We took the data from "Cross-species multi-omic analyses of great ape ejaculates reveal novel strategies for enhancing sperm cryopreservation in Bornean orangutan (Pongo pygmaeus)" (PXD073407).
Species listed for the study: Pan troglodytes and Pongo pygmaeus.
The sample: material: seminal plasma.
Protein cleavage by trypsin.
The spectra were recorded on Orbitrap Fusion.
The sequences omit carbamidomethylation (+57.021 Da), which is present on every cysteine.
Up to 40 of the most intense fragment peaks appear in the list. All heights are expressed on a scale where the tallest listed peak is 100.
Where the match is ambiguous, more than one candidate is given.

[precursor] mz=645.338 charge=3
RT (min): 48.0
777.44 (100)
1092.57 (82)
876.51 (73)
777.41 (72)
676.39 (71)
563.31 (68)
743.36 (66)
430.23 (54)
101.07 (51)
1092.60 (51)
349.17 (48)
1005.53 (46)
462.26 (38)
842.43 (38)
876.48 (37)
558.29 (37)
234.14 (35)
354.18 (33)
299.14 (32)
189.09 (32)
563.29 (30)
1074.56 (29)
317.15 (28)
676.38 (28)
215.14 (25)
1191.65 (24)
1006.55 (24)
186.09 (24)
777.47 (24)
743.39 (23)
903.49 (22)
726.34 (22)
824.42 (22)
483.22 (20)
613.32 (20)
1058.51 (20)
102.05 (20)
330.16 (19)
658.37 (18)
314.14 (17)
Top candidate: TSQIQGQVSEVTLTLDSK (prob. 99%)
Calculated mass: 1933.0004 Da | Matched intensity: 65% | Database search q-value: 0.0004 | Precursor neutral mass: 1932.992 Da | Stretches of unproven order: T1-S2, G6-Q7, S9-E10, S17-K18
Identified fragments:
mz,ion
101.07,immonium Q
189.09,b2
234.14,y2
299.14,b3-H2O
317.15,b3
349.17,y3
430.23,b4
462.26,y4
558.29,b5
563.31,y5
658.37,y6-H2O
676.39,y6
726.34,b7-NH3
743.36,b7
777.44,y7
824.42,b8-H2O
842.43,b8
876.51,y8
1058.51,b10
1074.56,y10-H2O
1092.57,y10
1191.65,y11